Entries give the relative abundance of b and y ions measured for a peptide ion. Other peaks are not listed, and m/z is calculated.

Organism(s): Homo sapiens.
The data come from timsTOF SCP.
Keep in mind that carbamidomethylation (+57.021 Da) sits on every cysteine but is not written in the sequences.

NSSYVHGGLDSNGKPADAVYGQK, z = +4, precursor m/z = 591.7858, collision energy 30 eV
332.193	999	y3+
458.220	692	b9++
474.743	446	y9++
495.256	681	y4+
594.325	261	y5+
624.323	343	y12++
665.362	184	y6+
667.839	579	y13++
725.352	559	y14++
780.389	343	y7+
838.916	528	y17++
851.426	307	y8+
885.906	410	b18++
907.445	338	y18++
948.479	579	y9+
956.979	379	y19++
1016.972	610	b20++
1117.491	241	b11+
1231.534	307	b12+

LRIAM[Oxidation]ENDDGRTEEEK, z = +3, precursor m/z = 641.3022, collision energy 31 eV
276.155	559	y2+
601.349	371	b5+
635.288	999	y5+
661.279	339	y11++
823.876	986	b14++
848.411	861	y7+
963.438	283	y8+
1074.488	396	b9+

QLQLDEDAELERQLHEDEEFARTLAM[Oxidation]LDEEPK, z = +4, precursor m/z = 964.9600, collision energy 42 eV
242.150	442	b2+
370.208	594	b3+
373.208	775	y3+
483.293	630	b4+
502.251	999	y4+
598.320	521	b5+
909.953	890	b15++
913.426	261	b8+

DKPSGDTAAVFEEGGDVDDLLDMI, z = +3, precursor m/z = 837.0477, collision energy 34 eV
263.142	658	y2+
378.169	639	y3+
471.730	999	b10++
674.307	757	b13++
702.818	670	b14++
843.384	620	b9+
942.453	565	b10+
953.403	391	b19++
1009.945	589	b20++
1105.508	199	y10+

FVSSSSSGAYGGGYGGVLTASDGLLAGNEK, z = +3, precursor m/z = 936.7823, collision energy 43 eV
247.144	460	b2+
276.155	657	y2+
334.176	442	b3+
390.198	412	y3+
421.208	311	b4+
447.220	675	y4+
502.256	39	y10++
508.240	241	b5+
518.257	999	y5+
537.775	416	y11++
588.299	464	y12++
595.272	574	b6+
631.341	486	y6+
644.841	232	y13++
682.304	390	b7+
722.886	386	y15++
739.326	202	b8+
744.425	329	y7+
751.396	408	y16++
801.446	259	y8+
810.363	486	b9+
916.473	197	y9+
918.460	92	y20++
973.426	294	b10+
1003.505	386	y10+
1035.510	833	y22++
1074.543	219	y11+
1144.491	241	b13+
1175.590	259	y12+
1288.674	210	y13+
1307.554	88	b14+
1421.597	263	b16+
1520.665	171	b17+

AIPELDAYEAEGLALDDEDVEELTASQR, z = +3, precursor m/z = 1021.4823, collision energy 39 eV
390.210	679	y3+
411.224	541	b4+
461.247	999	y4+
562.294	602	y5+
639.335	488	b6+
675.378	625	y6+
710.372	473	b7+
804.421	427	y7+
810.373	610	y14++
845.892	831	y15++
873.435	679	b8+
930.945	778	y17++
933.464	793	y8+
1032.532	762	y9+
1147.559	526	y10+
1202.558	297	b11+
1506.655	290	y13+

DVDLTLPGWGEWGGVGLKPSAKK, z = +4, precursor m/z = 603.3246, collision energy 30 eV
330.130	659	b3+
433.277	577	y4+
443.214	340	b4+
521.324	629	y11++
530.330	725	y5+
544.261	355	b5+
614.364	836	y12++
678.885	651	y13++
707.396	999	y14++
771.509	629	y7+
800.436	607	y15++
828.530	792	y8+
828.946	511	y16++
877.473	843	y17++
934.015	548	y18++
1041.641	696	y11+
1413.785	67	y14+

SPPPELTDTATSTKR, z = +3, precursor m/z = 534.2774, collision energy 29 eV
404.262	779	y3+
491.294	418	y4+
592.341	743	y5+
611.817	929	y11++
663.378	779	y6+
708.870	999	y13++
764.426	848	y7+
837.399	732	b8+
980.501	558	y9+
1093.585	779	y10+
1319.680	674	y12+